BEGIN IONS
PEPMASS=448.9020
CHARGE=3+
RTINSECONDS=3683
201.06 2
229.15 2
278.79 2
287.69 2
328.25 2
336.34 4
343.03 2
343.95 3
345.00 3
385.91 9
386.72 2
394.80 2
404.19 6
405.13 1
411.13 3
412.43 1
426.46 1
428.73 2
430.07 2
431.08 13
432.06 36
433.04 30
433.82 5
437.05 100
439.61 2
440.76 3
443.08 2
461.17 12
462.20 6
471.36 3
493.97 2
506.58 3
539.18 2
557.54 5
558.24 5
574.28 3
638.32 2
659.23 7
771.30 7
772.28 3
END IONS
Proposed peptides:
1. EWLQVDLGTQR, 99%
Modifications: none | Mass error: +0.6 ppm | Explained intensity: 16% | Protein match: Lactadherin (Mfge8, P21956) | Position in protein: 365-375 | Order taken from the database: E1-D6, T9-R11
Peak labels: 461.17: y4; 385.91: y7-H2O++ or b6++; 771.30: b6; 404.19: y3; 471.36: b8++; 411.13: b3-H2O; 772.28: b6 M+1; 574.28: y5; 539.18: b4-H2O; 405.13: y3 M+1

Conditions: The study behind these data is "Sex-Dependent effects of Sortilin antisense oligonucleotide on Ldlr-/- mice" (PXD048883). Derived from Mus musculus. The peptides come from proteins digested with trypsin. Setup: Orbitrap Fusion Lumos, CID. Fragment tolerance: 0.5 m/z.